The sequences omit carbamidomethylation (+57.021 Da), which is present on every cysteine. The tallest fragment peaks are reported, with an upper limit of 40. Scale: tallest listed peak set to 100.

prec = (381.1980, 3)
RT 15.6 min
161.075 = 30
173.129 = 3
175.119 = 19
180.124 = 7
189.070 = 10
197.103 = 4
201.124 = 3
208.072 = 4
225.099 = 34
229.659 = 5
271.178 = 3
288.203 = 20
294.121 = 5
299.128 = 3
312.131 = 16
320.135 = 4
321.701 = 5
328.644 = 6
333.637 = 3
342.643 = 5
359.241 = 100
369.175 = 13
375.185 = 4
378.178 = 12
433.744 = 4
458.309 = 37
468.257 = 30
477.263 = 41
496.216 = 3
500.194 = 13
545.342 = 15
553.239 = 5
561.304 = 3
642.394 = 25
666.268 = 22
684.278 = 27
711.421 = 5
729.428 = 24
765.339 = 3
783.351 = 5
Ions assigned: {"y1 +R": 175.119, "y2 +L": 288.203, "y3 +A": 359.241, "y3(2+)": 180.124, "y4 +V": 458.309, "y4(2+)": 229.659, "y5 +S": 545.342, "y6 +P": 642.394, "y6(2+)": 321.701, "y7 +S": 729.428, "y8(2+) +H": 433.744, "y9(2+) +S": 477.263, "b2 +GM": 189.070, "b5 +SHS": 500.194, "b6(2+) +P": 299.128, "b7 +S": 684.278, "b7(2+)": 342.643, "b8 +V": 783.351, "y2-NH3": 271.178, "y7-H2O": 711.421, "y9-H2O(2+)": 468.257, "b7-H2O": 666.268, "b7-H2O(2+)": 333.637, "b8-H2O": 765.339, "a2": 161.075, "internal-SH-CO": 197.103, "internal-SH": 225.099, "internal-SHS-H2O": 294.121, "internal-SHS": 312.131}
Sequence: GMSHSPSVALR
Reliability: 0.99
Mods: none
Error: +1.0 ppm
Bonds covered: 9 of 10
Protein: Prospero homeobox protein 1 (Prox1, P48437)
Protein's organism: Mus musculus
Stretches of unproven order: G1-M2

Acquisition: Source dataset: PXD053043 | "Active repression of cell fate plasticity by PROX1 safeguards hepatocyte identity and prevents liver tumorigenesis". The sample was taken from Mus musculus. The study asks whether lineage-specific repressors such as PROX1 actively suppress alternative cell fates to safeguard hepatocyte identity and prevent liver cancer. For the proteomics part, PROX1 was immunoprecipitated from nuclear lysates of mouse liver and hippocampus, with control IgG pull-downs, to identify PROX1 interaction partners. Recorded for this sample: strain: C57BL/6N; extract: nuclear lysate immunoprecipitation. Proteolytic enzyme: trypsin. Instrument: Orbitrap Exploris 480; fragmentation: HCD.